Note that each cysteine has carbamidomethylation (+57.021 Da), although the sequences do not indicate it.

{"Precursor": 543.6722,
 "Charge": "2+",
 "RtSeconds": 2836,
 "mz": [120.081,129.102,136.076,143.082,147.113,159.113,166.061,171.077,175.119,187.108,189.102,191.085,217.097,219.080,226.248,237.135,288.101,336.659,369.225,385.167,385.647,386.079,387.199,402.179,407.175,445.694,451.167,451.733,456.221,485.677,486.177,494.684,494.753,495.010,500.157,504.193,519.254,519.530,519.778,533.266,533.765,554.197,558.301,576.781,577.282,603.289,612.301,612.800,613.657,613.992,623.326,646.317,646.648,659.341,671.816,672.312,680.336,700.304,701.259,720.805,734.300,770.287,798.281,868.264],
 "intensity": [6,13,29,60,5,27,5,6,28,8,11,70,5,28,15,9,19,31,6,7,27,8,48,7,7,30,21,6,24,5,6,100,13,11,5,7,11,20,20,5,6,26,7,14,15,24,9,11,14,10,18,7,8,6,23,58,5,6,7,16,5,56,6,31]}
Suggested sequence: SMS[Phospho]FS[Phospho]PDR
Probability correct: 0.99
Molecular formula: C38H61N11O20P2S | Monoisotopic mass: 1085.3290 Da | Matched intensity: 46% | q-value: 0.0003 | Measured neutral mass: 1085.330 Da | Order not shown by the fragments: P6-D7
Ions assigned:
- 175.119: y1
- 387.199: y3
- 554.197: y4
- 701.259: y5
- 868.264: y6
- 500.157: y7^2
- 219.080: b2
- 386.079: b3
- 456.221: y4-98
- 603.289: y5-98
- 770.287: y6-98
- 385.647: y6-98^2
- 451.167: y7-98^2
- 288.101: b3-98
- 191.085: a2
- 494.684: precursor-98^2
- 120.081: immonium F

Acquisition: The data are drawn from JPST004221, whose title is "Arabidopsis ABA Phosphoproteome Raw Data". The sample originates from Arabidopsis thaliana. Experimental condition: strain: Col-0; genotype: wild type; material: shoot; treatment: abscisic acid (ABA); dose: 50 µM; time: 90 min; extract: phosphopeptide enrichment (HAMMOC). Enzyme used for proteolysis: trypsin. Fragment spectra were generated by HCD and measured on Q Exactive.